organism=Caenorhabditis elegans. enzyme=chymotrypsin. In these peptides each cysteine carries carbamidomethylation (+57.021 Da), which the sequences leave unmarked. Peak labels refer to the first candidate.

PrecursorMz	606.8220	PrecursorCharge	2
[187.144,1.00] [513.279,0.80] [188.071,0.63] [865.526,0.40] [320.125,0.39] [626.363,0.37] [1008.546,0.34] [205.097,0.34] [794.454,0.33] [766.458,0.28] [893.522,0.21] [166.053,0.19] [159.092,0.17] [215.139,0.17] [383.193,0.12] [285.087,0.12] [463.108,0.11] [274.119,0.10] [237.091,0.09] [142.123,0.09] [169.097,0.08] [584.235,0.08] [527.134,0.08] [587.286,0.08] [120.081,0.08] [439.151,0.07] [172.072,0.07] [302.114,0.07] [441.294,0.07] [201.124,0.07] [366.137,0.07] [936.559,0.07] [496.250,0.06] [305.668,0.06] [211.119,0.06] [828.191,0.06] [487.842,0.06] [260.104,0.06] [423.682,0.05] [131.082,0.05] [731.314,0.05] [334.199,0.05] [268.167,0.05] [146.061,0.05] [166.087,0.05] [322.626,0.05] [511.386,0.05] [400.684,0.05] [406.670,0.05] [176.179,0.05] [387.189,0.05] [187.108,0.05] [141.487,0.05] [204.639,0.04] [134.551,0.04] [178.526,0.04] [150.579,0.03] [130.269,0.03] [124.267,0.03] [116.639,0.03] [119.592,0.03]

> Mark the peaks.
imm W 159.09, y1 205.10, b2-NH3 211.12, int(PAV) 268.17, y2-H2O 302.11, y2 320.13, int(PAVD) 383.19, b5-NH3 496.25, b5 513.28, y5 587.29, b6 626.36, a8 766.46, b8 794.45, a9 865.53, b9 893.52, b10 1008.55

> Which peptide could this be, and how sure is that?
* ARGLDIPAVDW - 0.99

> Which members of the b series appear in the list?
b5, b6, b8, b9 and b10.

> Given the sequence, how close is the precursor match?
Calc. m/z 606.8222, error -0.3 ppm.

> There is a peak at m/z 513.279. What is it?
Peak m/z 513.279 -> b5: the first 5 residues (ARGLD), charge 1+.

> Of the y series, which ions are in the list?
y1, y2 and y5.